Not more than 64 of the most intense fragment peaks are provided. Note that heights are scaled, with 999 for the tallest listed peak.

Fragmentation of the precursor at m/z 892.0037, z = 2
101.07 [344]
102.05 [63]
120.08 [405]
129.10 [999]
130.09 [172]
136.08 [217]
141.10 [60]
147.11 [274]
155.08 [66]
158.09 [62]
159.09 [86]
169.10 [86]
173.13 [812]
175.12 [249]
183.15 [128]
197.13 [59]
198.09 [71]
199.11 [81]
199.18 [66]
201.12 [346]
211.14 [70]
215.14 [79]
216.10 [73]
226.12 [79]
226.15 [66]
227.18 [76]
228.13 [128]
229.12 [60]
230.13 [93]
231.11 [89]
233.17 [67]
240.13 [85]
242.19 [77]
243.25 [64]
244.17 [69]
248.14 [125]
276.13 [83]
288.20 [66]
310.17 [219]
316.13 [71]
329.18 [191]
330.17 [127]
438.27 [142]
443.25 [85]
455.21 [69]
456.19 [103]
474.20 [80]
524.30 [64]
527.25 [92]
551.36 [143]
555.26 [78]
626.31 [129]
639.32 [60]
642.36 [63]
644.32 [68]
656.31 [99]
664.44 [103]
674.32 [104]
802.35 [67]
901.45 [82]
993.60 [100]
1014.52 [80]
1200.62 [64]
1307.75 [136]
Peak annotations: y1 (147.11), y2 (310.17), y3 (438.27), y4 (551.36), y5 (664.44), y8 (993.60), y12 (1307.75), b2 (201.12), b3 (329.18), y1-H2O (129.10), y1-NH3 (130.09), b7-NH3 (674.32), a2 (173.13), internal GGT-H2O (198.09), internal GGT (216.10), internal VTE (330.17), internal TEVL (443.25), imm(Q) (101.07), imm(E) (102.05), imm(F) (120.08), imm(Y) (136.08)
Likeliest peptide: TVQFGGTVTEVLLKYK
Estimated probability: 0.99
Could also be: -
Formula: C83H135N19O24
Monoisotopic mass: 1781.9927 Da
Mass error: +0.1 ppm
Matched intensity: 59%
Cleavages seen: 9 of 15
Precursor neutral mass: 1781.993 Da
Order not shown by the fragments: T1-V2, G5-V8, T9-V11

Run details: Sample details: run type: standard. The data were collected using HCD fragmentation. Sample: chemically synthesised peptides.